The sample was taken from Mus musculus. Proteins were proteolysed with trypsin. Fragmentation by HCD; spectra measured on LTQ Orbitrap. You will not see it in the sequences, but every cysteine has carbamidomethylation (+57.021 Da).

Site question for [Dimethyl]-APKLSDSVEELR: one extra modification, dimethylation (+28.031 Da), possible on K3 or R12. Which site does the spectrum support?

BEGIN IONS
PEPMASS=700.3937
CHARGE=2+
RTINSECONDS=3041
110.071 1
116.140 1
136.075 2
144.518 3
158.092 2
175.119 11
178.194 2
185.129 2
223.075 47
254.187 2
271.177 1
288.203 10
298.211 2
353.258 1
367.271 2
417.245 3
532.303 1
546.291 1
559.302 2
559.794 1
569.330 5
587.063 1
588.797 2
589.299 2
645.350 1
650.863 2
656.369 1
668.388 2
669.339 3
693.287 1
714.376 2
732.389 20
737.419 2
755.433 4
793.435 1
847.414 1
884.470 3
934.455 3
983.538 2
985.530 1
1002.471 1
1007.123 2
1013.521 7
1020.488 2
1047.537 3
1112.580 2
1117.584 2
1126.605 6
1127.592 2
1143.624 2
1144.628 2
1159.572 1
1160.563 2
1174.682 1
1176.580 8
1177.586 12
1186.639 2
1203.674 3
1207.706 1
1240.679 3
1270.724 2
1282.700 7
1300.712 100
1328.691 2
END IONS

The modified site is K3, giving [Dimethyl]-APK[Dimethyl]LSDSVEELR. The site that agrees with y1 at 175.119, y2 at 288.203 and y6 at 732.389 is K3 and not R12.

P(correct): 90%
What each peak is: 175.119 y1, 288.203 y2, 417.245 y3, 546.291 y4, 645.350 y5, 732.389 y6, 847.414 y7, 934.455 y8, 1047.537 y9, 1203.674 y10, 1300.712 y11, 650.863 y11^2+, 353.258 b3, 668.388 b6, 755.433 b7, 983.538 b9, 1112.580 b10, 158.092 y1-NH3, 271.177 y2-NH3, 714.376 y6-H2O, 1186.639 y10-NH3, 1282.700 y11-H2O, 737.419 b7-H2O, 254.187 int(PK[Dimethyl]), 367.271 int(PK[Dimethyl]L), 569.330 int(PK[Dimethyl]LSD)